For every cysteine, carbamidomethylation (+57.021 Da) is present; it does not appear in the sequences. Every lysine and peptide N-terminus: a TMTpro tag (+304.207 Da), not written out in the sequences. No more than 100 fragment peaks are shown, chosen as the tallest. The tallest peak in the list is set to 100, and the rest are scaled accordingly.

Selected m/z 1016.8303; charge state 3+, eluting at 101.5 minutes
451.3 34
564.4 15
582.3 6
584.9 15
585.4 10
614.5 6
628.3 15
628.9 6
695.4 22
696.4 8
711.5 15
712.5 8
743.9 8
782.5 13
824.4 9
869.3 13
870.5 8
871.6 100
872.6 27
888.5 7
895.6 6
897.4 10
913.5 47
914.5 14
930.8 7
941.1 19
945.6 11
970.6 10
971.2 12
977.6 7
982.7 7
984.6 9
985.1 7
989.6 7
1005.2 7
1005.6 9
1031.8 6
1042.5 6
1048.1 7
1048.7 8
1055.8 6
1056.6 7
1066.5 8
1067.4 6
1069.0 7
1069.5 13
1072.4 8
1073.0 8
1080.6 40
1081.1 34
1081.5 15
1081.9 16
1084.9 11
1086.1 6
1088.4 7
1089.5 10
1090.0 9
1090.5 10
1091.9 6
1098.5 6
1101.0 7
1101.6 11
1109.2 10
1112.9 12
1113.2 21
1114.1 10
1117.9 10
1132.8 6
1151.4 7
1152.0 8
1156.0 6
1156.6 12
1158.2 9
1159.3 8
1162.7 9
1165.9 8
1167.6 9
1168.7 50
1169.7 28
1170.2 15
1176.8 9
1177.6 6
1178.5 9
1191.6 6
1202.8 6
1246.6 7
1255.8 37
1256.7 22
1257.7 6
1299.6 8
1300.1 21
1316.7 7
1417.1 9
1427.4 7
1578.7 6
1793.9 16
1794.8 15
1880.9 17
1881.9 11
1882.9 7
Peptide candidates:
  NYLSMVGSCCTSESPTVCFLK - very strong
Calculated mass: 3047.4722 Da
Precursor mass error: -1.0 ppm
Backbone bonds with an ion: 15 of 20
Protein match: Vitamin D-binding protein (GC, F6WR51)
Protein positions: 197-217
Neutral mass: 3047.469 Da
Residues the ladder does not order: N1-Y2, V6-G7, C10-E13
Labelled peaks: y1 = 451.3, y2 = 564.4, b2 = 582.3, y7++ = 584.9, b3 = 695.4, b3 isotope = 696.4, y3 = 711.5, y3 isotope = 712.5, b4 = 782.5, y4 = 871.6, y4 isotope = 872.6, b13-H2O++ = 888.5, b5-H2O = 895.6, b13++ = 897.4, b5 = 913.5, b5 isotope = 914.5, b14++ = 941.1, y5 = 970.6, a6 = 984.6, b15++ = 989.6, b7 = 1069.5, b17-H2O++ = 1080.6, b17++ = 1089.5, b8 = 1156.6, y7 = 1168.7, y8 = 1255.8, y8 isotope = 1256.7, b9 = 1316.7, b13 = 1793.9, b13 isotope = 1794.8, b14 = 1880.9, b14 isotope = 1881.9

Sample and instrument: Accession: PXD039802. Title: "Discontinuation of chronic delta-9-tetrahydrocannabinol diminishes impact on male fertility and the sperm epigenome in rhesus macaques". The sample is from Macaca mulatta. Protein digestion was performed with trypsin. MS used: Orbitrap Fusion. The fragment scans are low resolution (about ±0.5 m/z).